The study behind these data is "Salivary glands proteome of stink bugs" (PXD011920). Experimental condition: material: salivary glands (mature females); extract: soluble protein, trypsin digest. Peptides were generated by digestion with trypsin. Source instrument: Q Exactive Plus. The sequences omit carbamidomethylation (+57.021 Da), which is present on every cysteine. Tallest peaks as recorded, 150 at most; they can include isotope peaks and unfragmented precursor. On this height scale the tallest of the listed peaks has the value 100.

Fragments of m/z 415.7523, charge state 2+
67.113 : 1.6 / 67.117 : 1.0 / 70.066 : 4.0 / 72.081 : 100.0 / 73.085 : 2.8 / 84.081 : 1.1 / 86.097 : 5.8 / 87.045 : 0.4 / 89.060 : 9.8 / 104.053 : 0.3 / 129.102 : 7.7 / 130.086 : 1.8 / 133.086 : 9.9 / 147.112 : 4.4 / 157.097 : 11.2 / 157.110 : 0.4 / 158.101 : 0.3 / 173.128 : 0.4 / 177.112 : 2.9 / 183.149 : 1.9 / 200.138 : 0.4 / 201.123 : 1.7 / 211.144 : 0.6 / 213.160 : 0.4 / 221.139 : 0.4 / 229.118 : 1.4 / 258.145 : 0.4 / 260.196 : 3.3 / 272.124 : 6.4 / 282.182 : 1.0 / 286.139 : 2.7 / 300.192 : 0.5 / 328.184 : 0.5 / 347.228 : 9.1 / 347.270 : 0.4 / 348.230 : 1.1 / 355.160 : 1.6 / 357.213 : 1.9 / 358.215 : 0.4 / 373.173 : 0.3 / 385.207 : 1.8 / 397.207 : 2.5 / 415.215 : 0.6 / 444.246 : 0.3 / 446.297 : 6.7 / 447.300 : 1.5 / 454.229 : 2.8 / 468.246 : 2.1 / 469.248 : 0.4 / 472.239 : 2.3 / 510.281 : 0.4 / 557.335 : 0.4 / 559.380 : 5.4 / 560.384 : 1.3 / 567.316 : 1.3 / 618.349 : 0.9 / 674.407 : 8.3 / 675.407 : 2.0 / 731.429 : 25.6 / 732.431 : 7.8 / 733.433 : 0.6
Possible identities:
  VGDIVSIK, probability 99%
PTMs: none; Molecular formula: C37H67N9O12; Matched intensity: 82%; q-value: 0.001; Measured neutral mass: 829.490 Da
Matched peaks:
V immonium 72.08
V immonium iso1 73.09
K-NH3 immonium 84.08
L/I immonium 86.10
a2 129.10
y1-NH3 130.09
y1 147.11
b2 157.10
b2 iso1 158.10
int. SI-CO 173.13
int. SI 201.12
int. IV 213.16
int. DI 229.12
y2 260.20
b3 272.12
int. IVS-H2O 282.18
int. GDI 286.14
int. IVS 300.19
int. DIV 328.18
y3 347.23
y3 iso1 348.23
y7-H2O^2 357.21
b4 385.21
int. DIVS 415.22
y4 446.30
y4 iso1 447.30
y5 559.38
y5 iso1 560.38
y6 674.41
y6 iso1 675.41
y7 731.43
y7 iso1 732.43
y7 iso2 733.43